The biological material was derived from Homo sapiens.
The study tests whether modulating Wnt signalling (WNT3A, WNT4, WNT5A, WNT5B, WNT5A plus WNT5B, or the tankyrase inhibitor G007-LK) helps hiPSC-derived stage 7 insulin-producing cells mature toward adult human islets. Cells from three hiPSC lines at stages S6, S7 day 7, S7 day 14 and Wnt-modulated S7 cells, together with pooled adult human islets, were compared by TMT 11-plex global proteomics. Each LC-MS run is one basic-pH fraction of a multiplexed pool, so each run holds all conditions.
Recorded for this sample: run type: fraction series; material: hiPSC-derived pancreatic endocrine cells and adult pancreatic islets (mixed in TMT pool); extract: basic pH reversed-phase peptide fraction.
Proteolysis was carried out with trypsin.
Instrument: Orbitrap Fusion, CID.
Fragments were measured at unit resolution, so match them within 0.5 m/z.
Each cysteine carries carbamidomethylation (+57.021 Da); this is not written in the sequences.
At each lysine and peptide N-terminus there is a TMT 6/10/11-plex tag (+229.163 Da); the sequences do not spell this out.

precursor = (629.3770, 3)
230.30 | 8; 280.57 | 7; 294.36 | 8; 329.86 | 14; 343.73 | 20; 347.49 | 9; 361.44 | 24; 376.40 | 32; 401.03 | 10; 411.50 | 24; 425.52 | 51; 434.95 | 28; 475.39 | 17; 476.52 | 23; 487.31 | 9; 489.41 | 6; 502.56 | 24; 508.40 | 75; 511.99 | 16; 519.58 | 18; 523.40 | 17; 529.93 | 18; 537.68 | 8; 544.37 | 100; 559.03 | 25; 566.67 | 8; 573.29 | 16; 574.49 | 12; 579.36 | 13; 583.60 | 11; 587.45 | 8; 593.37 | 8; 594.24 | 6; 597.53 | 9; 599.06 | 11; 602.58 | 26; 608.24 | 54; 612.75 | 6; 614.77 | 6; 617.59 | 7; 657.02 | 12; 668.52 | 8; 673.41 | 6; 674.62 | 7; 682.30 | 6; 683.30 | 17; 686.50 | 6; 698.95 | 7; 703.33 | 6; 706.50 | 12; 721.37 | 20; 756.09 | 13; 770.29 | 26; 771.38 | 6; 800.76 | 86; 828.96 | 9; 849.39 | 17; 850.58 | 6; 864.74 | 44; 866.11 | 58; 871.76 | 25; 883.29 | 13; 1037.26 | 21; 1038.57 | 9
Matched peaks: y1 +K = 376.40; y2 +F = 523.40; y3 +C = 683.30; y4 +S = 770.29; y5 +L = 883.29; y7^2 +PG = 519.58; b1 +K = 587.45; b1^2 = 294.36; b2 +V = 686.50; b2^2 = 343.73; b3 +Y = 849.39; b3^2 = 425.52; b5^2 +PG = 502.56; b6^2 +L = 559.03; b7^2 +S = 602.58; b8^2 +C = 682.30; b9^2 +F = 756.09; b7-18^2 = 593.37; b8-18^2 = 673.41; y4+i = 771.38; b3+i = 850.58
Sequences that fit:
1. KVYPGLSCFK | 99%
PTMs: only the fixed ones
Elemental formula: C80[13C]12H147N16[15N]3O20S
Calculated monoisotopic mass: 1885.1104 Da
Mass error: -0.7 ppm
Backbone bonds with an ion: 8 of 9
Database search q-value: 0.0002
Precursor neutral mass: 1885.109 Da
Order not fixed by the main ion series: P4-G5